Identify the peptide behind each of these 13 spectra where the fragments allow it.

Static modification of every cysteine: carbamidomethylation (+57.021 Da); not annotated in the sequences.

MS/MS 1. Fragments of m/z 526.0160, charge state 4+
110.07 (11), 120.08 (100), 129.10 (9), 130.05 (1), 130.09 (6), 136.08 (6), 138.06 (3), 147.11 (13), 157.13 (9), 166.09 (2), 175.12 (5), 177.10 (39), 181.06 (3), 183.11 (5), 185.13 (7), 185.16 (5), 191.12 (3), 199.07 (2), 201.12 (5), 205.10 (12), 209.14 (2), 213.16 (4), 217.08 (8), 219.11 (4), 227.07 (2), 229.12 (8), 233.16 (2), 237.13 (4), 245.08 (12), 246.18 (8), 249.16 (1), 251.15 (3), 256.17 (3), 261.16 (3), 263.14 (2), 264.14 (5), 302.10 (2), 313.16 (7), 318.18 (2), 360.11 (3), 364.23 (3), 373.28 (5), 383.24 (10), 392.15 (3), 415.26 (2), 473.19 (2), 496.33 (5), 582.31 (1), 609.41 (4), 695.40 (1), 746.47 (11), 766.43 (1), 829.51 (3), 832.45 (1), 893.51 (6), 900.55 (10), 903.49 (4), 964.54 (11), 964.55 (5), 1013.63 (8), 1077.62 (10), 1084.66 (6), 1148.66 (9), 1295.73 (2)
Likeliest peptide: GFLDEDEFALAM(ox)HLIHVK
Conf.: 0.99
Fragment annotation:
* 110.07 = immonium H
* 120.08 = immonium F
* 129.10 = y1-H2O
* 130.09 = y1-NH3
* 147.11 = y1
* 157.13 = int. AL-CO
* 177.10 = a2
* 185.13 = int. AL
* 191.12 = int. FA-CO
* 201.12 = int. LD-CO
* 205.10 = b2
* 209.14 = int. HV-CO
* 217.08 = int. DE-CO
* 219.11 = int. FA
* 227.07 = int. DE-H2O
* 229.12 = int. LD
* 233.16 = int. FL-CO
* 237.13 = int. HV
* 245.08 = int. DE
* 246.18 = y2
* 251.15 = int. HL
* 256.17 = int. ALA
* 261.16 = int. FL
* 318.18 = b3
* 360.11 = int. DED
* 364.23 = int. HLI
* 383.24 = y3
* 392.15 = int. DEF
* 473.19 = int. LDED
* 496.33 = y4
* 609.41 = y5
* 746.47 = y6
* 829.51 = y7-CH4SO
* 893.51 = y7
* 900.55 = y8-CH4SO
* 964.54 = y8
* 1013.63 = y9-CH4SO
* 1077.62 = y9
* 1084.66 = y10-CH4SO
* 1148.66 = y10
* 1295.73 = y11

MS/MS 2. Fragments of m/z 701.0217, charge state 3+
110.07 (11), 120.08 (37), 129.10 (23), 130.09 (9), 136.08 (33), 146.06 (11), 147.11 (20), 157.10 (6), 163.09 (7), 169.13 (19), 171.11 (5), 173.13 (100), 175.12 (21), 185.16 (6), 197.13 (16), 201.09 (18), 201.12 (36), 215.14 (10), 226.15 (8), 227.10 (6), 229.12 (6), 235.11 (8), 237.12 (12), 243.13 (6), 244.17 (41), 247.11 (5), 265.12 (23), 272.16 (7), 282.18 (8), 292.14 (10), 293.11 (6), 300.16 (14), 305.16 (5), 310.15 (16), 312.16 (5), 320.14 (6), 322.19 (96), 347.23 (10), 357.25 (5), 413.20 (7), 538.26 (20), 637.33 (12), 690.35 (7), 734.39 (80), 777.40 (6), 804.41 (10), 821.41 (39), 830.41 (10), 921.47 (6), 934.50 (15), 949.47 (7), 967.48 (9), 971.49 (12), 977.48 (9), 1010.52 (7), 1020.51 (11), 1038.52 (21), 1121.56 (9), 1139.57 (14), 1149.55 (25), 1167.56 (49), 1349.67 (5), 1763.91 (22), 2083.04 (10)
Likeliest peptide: W(kyn)FGGRPVYAELSPVTDFR
Conf.: 0.85
Fragment annotation:
* 120.08 = immonium F
* 136.08 = immonium Y
* 163.09 = a1
* 169.13 = int. PV-CO
* 173.13 = int. LS-CO
* 175.12 = y1
* 197.13 = int. PV
* 201.09 = int. AE
* 201.12 = int. LS
* 215.14 = int. EL-CO
* 235.11 = int. YA
* 243.13 = int. EL
* 305.16 = y2-NH3
* 310.15 = a2
* 320.14 = b2-H2O
* 322.19 = y2
* 413.20 = int. PVTD
* 538.26 = y4
* 637.33 = y5
* 734.39 = y6
* 804.41 = b7
* 821.41 = y7
* 934.50 = y8
* 949.47 = b8-H2O
* 967.48 = b8
* 1010.52 = a9
* 1020.51 = b9-H2O
* 1038.52 = b9
* 1139.57 = a10
* 1149.55 = b10-H2O
* 1167.56 = b10
* 1349.67 = b12-H2O
* 1763.91 = y16

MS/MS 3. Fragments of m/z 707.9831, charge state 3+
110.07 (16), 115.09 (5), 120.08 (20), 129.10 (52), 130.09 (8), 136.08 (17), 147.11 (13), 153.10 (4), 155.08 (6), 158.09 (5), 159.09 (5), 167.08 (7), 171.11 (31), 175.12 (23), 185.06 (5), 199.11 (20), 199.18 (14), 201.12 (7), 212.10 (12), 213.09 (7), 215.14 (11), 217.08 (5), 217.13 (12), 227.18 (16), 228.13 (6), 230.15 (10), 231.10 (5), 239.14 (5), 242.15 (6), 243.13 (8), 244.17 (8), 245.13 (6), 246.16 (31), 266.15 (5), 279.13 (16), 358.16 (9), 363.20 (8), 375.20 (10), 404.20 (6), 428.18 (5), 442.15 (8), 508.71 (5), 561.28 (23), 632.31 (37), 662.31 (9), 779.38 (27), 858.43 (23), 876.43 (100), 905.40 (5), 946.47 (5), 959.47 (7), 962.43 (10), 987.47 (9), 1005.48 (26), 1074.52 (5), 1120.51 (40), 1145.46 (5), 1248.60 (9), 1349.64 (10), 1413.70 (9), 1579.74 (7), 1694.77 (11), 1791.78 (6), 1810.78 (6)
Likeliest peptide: TPNN(deam)DTETKDEPFAWEAR
Conf.: 0.85
Other candidates: TPN(deam)NDTETKDEPFAWEAR [0.10]
These differ only in where the modification sits.
Fragment annotation for the first candidate:
* 120.08 = immonium F
* 158.09 = y1-NH3
* 159.09 = immonium W
* 171.11 = a2
* 175.12 = y1
* 199.11 = b2
* 212.10 = int. PN
* 213.09 = int. TE-H2O
* 217.08 = int. DT
* 217.13 = int. PF-CO
* 230.15 = int. TK
* 231.10 = int. TE
* 245.13 = int. PF
* 246.16 = y2
* 375.20 = y3
* 428.18 = b4
* 442.15 = int. PNN(deam)D
* 561.28 = y4
* 632.31 = y5
* 779.38 = y6
* 858.43 = y7-H2O
* 876.43 = y7
* 905.40 = y15++
* 962.43 = y16++
* 987.47 = y8-H2O
* 1005.48 = y8
* 1120.51 = y9
* 1248.60 = y10
* 1349.64 = y11
* 1579.74 = y13
* 1694.77 = y14
* 1791.78 = y15-H2O

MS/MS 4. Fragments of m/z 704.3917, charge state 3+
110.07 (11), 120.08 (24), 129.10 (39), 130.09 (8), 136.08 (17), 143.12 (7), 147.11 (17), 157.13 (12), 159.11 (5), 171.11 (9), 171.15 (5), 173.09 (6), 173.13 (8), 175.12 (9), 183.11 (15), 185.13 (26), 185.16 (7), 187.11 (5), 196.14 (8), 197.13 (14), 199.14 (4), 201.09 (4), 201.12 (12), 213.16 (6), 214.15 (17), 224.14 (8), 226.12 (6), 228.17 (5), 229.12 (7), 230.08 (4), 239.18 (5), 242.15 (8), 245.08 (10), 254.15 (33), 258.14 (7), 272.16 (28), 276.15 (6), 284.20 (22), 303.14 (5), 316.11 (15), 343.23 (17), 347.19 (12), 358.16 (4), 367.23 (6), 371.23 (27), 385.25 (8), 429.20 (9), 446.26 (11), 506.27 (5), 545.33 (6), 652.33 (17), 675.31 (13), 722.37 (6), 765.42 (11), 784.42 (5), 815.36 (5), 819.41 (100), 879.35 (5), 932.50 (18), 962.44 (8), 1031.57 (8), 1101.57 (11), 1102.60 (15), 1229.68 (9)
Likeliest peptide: QLIDEAIVKN(deam)EQALVVAEK
Conf.: 0.80
Other candidates: QLIDEAIVKNEQ(deam)ALVVAEK [0.05]
These differ only in where the modification sits.
Fragment annotation for the first candidate:
* 129.10 = y1-H2O
* 130.09 = y1-NH3
* 147.11 = y1
* 214.15 = a2
* 224.14 = b2-H2O
* 242.15 = b2
* 258.14 = y2-H2O
* 276.15 = y2
* 347.19 = y3
* 446.26 = y4
* 545.33 = y5
* 652.33 = b6-H2O
* 765.42 = b7-H2O
* 1101.57 = y10
* 1102.60 = y10 iso1
* 1229.68 = y11

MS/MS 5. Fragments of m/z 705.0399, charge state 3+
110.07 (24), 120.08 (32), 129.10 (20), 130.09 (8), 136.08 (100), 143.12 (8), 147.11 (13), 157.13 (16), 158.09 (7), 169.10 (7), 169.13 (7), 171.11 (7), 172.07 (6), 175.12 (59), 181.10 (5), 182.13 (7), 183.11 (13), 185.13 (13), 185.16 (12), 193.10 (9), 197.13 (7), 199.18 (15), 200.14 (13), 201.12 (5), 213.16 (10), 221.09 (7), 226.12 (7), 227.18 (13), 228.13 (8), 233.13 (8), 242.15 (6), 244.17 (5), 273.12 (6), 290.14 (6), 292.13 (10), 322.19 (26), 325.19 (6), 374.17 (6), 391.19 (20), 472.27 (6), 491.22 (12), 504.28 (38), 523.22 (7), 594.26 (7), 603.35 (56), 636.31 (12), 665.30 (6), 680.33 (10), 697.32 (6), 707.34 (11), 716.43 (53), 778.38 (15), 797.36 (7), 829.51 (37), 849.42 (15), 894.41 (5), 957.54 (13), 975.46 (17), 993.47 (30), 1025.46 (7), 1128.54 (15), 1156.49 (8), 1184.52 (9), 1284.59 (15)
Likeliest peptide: IAGDAHAAAASGYQLLVLTDR
Conf.: 0.99
Fragment annotation:
* 110.07 = immonium H
* 136.08 = immonium Y
* 157.13 = a2
* 158.09 = y1-NH3
* 175.12 = y1
* 185.13 = b2
* 185.16 = int. LV-CO
* 193.10 = int. GY-CO
* 199.18 = int. LL-CO
* 213.16 = int. LV
* 221.09 = int. GY
* 227.18 = int. LL
* 242.15 = b3
* 273.12 = y2-NH3
* 290.14 = y2
* 292.13 = int. YQ
* 374.17 = y3-NH3
* 391.19 = y3
* 504.28 = y4
* 603.35 = y5
* 636.31 = b7
* 707.34 = b8
* 716.43 = y6
* 778.38 = b9
* 829.51 = y7
* 849.42 = b10
* 975.46 = b12-H2O
* 993.47 = b12
* 1284.59 = b14

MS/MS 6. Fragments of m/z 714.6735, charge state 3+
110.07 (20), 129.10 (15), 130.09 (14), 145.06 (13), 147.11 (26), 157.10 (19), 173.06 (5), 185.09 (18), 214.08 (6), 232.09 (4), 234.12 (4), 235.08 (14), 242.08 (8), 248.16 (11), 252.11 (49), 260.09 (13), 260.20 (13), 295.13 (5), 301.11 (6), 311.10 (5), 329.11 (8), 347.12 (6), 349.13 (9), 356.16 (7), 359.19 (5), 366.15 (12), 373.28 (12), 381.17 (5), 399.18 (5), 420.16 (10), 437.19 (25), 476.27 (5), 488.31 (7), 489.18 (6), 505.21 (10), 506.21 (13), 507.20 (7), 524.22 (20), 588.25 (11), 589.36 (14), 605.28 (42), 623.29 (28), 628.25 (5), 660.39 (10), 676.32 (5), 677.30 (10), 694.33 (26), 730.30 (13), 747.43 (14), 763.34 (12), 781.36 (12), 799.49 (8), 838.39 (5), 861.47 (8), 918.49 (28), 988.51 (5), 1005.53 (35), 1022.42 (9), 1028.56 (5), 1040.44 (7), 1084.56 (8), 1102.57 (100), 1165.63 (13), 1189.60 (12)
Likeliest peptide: NHNASVASN(deam)GSPSGNSATDLLK
Conf.: 0.95
Fragment annotation:
* 110.07 = immonium H
* 129.10 = y1-H2O
* 130.09 = y1-NH3
* 145.06 = int. GS
* 147.11 = y1
* 157.10 = int. SP-CO
* 173.06 = int. N(deam)G
* 185.09 = int. SP
* 235.08 = b2-NH3
* 242.08 = int. SN(deam)G-H2O
* 252.11 = b2
* 260.09 = int. SN(deam)G
* 260.20 = y2
* 347.12 = int. SN(deam)GS
* 349.13 = b3-NH3
* 356.16 = int. PSGN
* 366.15 = b3
* 373.28 = y3
* 420.16 = b4-NH3
* 437.19 = b4
* 488.31 = y4
* 506.21 = b5-H2O
* 524.22 = b5
* 589.36 = y5
* 605.28 = b6-H2O
* 623.29 = b6
* 660.39 = y6
* 676.32 = b7-H2O
* 677.30 = b7-NH3
* 694.33 = b7
* 747.43 = y7
* 763.34 = b8-H2O
* 781.36 = b8
* 861.47 = y8
* 918.49 = y9
* 1005.53 = y10
* 1022.42 = b11-H2O
* 1040.44 = b11
* 1084.56 = y11-H2O
* 1102.57 = y11
* 1189.60 = y12

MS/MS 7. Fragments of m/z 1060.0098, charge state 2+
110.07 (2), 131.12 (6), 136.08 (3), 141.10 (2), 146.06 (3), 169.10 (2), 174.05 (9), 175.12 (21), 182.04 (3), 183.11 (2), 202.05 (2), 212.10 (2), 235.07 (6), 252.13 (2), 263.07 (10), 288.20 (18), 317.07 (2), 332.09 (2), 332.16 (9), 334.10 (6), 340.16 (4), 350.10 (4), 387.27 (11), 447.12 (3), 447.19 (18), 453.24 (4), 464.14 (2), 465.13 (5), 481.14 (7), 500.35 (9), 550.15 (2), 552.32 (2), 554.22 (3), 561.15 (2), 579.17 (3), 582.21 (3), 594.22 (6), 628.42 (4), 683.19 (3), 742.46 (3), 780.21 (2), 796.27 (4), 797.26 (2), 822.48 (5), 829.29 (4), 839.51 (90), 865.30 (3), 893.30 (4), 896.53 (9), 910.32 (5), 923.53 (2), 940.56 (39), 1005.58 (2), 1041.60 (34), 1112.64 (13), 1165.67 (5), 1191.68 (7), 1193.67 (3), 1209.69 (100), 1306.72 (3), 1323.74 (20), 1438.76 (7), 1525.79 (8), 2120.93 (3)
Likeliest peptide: IW(diox)DM(ox)SDNPATTPNQLVLR
Conf.: 0.90
Fragment annotation:
* 141.10 = int. PA-CO
* 169.10 = int. PA
* 175.12 = y1
* 212.10 = int. NP
* 235.07 = int. M(ox)S
* 263.07 = int. DM(ox)
* 288.20 = y2
* 332.09 = int. DM(ox)S-H2O
* 332.16 = b2
* 334.10 = int. W(diox)D
* 340.16 = int. PNQ
* 350.10 = int. DM(ox)S
* 387.27 = y3
* 447.19 = b3
* 453.24 = int. PNQL
* 464.14 = int. M(ox)SDN
* 465.13 = int. DM(ox)SD
* 481.14 = int. W(diox)DM(ox)
* 500.35 = y4
* 552.32 = int. PNQLV
* 594.22 = b4
* 628.42 = y5
* 742.46 = y6
* 796.27 = b6
* 822.48 = y7-NH3
* 839.51 = y7
* 893.30 = b7-NH3
* 910.32 = b7
* 923.53 = y8-NH3
* 940.56 = y8
* 1041.60 = y9
* 1112.64 = y10
* 1191.68 = y11-H2O
* 1209.69 = y11
* 1323.74 = y12
* 1438.76 = y13
* 1525.79 = y14

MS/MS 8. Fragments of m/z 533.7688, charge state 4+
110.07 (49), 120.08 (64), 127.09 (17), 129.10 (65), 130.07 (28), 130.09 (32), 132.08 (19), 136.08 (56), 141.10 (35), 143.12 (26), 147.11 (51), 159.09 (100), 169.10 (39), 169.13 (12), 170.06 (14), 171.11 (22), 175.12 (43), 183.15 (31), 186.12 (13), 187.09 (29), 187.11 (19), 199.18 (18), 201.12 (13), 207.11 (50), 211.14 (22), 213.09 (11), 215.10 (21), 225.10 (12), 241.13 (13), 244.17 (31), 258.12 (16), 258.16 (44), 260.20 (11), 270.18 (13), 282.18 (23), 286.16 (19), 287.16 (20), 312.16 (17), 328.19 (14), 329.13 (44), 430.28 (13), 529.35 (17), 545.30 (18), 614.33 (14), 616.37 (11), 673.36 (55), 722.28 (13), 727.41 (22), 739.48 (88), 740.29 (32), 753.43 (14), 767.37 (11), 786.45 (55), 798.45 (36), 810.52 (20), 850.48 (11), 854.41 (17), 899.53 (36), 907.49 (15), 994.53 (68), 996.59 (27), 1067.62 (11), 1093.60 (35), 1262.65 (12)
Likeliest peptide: N(deam)GAHSASNIWVSGPHIENLK
Conf.: 0.50
Other candidates: NGAHSASN(deam)IWVSGPHIENLK [0.30]
These differ only in where the modification sits.
Fragment annotation for the first candidate:
* 110.07 = immonium H
* 129.10 = y1-H2O
* 130.09 = y1-NH3
* 147.11 = y1
* 159.09 = immonium W
* 260.20 = y2
* 616.37 = y5
* 722.28 = b8-H2O
* 740.29 = b8
* 753.43 = y6
* 850.48 = y7
* 907.49 = y8
* 994.53 = y9
* 1093.60 = y10
* 1262.65 = y11-NH3

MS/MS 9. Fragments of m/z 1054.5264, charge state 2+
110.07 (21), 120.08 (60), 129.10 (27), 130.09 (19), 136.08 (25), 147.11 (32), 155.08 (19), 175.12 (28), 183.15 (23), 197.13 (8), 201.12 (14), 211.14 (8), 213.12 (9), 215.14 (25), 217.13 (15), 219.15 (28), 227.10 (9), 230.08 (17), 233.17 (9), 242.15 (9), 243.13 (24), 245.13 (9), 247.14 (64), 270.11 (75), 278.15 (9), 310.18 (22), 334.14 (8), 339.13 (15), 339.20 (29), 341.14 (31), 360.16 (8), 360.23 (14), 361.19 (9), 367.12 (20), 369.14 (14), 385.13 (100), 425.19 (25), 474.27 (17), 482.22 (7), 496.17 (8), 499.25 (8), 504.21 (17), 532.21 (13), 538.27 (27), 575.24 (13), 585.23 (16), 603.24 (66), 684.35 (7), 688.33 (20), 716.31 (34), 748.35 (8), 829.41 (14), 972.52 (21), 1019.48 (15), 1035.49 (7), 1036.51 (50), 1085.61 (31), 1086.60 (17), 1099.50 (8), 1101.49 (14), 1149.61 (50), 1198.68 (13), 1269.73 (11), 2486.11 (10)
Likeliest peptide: LEPGDDFAIIQQEILM(ox)MK with an M+1 precursor
Conf.: 0.85
Fragment annotation:
* 120.08 = immonium F
* 129.10 = y1-H2O
* 130.09 = y1-NH3
* 147.11 = y1
* 215.14 = a2
* 243.13 = b2
* 270.11 = int. PGD
* 278.15 = y2
* 334.14 = int. DFA
* 361.19 = y3-CH4SO
* 385.13 = int. PGDD
* 425.19 = y3
* 474.27 = y4-CH4SO
* 499.25 = int. IQQE
* 532.21 = int. PGDDF
* 538.27 = y4
* 603.24 = int. PGDDFA
* 972.52 = y8-CH4SO
* 1019.48 = y8-NH3
* 1036.51 = y8
* 1085.61 = y9-CH4SO
* 1086.60 = y9-CH4SO iso1
* 1149.61 = y9
* 1198.68 = y10-CH4SO
* 1269.73 = y11-CH4SO

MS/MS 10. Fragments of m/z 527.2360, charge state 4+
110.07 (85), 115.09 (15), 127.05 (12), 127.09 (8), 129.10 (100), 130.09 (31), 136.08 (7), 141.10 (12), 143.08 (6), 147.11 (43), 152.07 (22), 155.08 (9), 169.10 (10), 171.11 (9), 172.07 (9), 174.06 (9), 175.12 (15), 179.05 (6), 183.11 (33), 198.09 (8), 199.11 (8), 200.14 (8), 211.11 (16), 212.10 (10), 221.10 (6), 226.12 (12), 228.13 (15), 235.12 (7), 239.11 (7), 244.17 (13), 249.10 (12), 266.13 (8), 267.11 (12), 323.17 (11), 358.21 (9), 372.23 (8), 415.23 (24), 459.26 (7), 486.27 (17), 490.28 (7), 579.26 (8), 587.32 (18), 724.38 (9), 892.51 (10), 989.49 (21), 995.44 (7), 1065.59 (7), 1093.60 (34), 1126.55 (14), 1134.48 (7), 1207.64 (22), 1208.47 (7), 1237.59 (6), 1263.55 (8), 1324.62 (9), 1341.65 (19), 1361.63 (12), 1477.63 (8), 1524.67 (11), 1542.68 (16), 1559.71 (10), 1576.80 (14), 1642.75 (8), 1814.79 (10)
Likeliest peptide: LNGDM(ox)W(diox)SQHHQHTAGPNK
Conf.: 0.85
Fragment annotation:
* 110.07 = immonium H
* 129.10 = y1-H2O
* 130.09 = y1-NH3
* 147.11 = y1
* 200.14 = a2
* 211.11 = b2-NH3
* 226.12 = int. AGP
* 228.13 = b2
* 358.21 = y3
* 415.23 = y4
* 486.27 = y5
* 587.32 = y6
* 724.38 = y7
* 989.49 = y9
* 1126.55 = y10
* 1237.59 = y11-NH3
* 1324.62 = y12-NH3
* 1341.65 = y12
* 1542.68 = y13-NH3
* 1559.71 = y13
* 1642.75 = y14-CH4SO
* 1814.79 = y16-CH4SO

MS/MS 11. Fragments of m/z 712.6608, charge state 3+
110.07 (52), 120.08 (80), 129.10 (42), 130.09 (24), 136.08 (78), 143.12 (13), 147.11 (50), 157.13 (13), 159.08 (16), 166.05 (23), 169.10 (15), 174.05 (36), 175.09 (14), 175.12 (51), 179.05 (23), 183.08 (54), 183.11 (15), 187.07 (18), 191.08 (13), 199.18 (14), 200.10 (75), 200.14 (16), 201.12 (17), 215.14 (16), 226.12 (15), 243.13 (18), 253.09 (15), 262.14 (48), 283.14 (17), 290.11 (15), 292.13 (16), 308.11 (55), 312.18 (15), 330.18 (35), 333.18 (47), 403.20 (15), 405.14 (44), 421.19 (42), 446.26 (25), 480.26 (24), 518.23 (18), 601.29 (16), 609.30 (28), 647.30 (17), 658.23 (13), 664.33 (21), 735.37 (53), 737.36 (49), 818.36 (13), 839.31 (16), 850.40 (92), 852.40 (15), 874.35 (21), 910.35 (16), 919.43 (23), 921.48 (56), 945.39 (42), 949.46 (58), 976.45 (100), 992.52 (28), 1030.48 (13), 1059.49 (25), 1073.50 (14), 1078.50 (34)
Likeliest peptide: AQQFM(ox)HDALEVDAW(diox)LADK
Conf.: 0.90
Fragment annotation:
* 110.07 = immonium H
* 120.08 = immonium F
* 129.10 = y1-H2O
* 130.09 = y1-NH3
* 147.11 = y1
* 183.08 = b2-NH3
* 200.10 = b2
* 262.14 = y2
* 333.18 = y3
* 403.20 = int. AW(diox)L
* 405.14 = int. DAW(diox)
* 446.26 = y4
* 518.23 = int. DAW(diox)L
* 647.30 = y5-NH3
* 664.33 = y5
* 735.37 = y6
* 850.40 = y7
* 874.35 = b7
* 945.39 = b8
* 949.46 = y8
* 1078.50 = y9

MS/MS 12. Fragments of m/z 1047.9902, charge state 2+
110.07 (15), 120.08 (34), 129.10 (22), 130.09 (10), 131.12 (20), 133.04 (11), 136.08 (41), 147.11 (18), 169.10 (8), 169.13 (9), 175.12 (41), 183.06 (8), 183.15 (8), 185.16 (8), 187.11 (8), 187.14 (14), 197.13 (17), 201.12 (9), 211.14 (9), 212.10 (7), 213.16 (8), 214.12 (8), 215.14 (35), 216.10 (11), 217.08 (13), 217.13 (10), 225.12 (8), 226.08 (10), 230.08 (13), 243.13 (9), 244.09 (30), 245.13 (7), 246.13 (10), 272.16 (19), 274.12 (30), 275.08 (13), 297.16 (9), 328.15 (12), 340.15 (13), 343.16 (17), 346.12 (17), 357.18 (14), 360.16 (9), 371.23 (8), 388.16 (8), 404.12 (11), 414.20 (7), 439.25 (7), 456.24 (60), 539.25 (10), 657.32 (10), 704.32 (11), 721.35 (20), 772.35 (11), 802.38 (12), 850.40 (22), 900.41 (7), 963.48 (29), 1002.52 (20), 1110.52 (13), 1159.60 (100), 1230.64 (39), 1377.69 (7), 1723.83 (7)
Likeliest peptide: LCNENSFAPVLEW(diox)DQLK
Conf.: 0.85
Fragment annotation:
* 120.08 = immonium F
* 129.10 = y1-H2O
* 130.09 = y1-NH3
* 133.04 = immonium C(cam)
* 147.11 = y1
* 246.13 = a2
* 274.12 = b2
* 357.18 = int. DQL
* 371.23 = y3-NH3
* 388.16 = b3
* 404.12 = int. CNE
* 439.25 = int. PVLE
* 657.32 = int. PVLEW(diox)
* 704.32 = y5-NH3
* 721.35 = y5
* 772.35 = int. PVLEW(diox)D
* 850.40 = y6
* 963.48 = y7
* 1159.60 = y9
* 1230.64 = y10
* 1377.69 = y11

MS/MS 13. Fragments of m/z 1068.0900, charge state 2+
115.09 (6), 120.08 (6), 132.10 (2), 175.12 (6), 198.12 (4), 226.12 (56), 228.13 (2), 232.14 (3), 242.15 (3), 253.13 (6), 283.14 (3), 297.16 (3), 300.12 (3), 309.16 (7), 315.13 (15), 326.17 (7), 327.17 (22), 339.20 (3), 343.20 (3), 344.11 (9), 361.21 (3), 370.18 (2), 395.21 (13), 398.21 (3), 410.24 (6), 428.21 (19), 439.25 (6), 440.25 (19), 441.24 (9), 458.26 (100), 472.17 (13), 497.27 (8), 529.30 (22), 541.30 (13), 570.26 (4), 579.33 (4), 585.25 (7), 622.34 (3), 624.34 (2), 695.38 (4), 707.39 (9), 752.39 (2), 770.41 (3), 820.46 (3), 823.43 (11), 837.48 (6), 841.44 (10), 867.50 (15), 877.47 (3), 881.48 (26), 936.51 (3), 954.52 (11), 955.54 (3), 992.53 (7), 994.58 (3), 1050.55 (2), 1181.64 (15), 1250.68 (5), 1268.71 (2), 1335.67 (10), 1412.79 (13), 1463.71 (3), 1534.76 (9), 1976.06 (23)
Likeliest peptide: DAQLIQTALNLSPVAAAPQTL
Conf.: 0.99
Fragment annotation:
* 132.10 = y1
* 198.12 = int. PQ-CO
* 226.12 = int. PQ
* 228.13 = int. LN
* 242.15 = int. QL
* 297.16 = int. APQ
* 309.16 = int. PQT-H2O
* 315.13 = b3
* 327.17 = int. PQT
* 339.20 = int. PVAA
* 343.20 = y3-H2O
* 361.21 = y3
* 398.21 = int. APQT
* 410.24 = int. PVAAA
* 428.21 = b4
* 440.25 = y4-H2O
* 458.26 = y4
* 529.30 = y5
* 541.30 = b5
* 752.39 = b7-H2O
* 770.41 = b7
* 823.43 = b8-H2O
* 841.44 = b8
* 867.50 = y9
* 936.51 = b9-H2O
* 954.52 = b9
* 955.54 = b9 iso1
* 1050.55 = b10-H2O
* 1181.64 = b11
* 1250.68 = b12-H2O

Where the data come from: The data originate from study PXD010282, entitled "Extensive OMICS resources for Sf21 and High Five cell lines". The study's record names Spodoptera frugiperda and Trichoplusia ni. The protease here was trypsin. These are deconvoluted peaks, so an ion of higher charge, the precursor included, can appear at its 1+ m/z.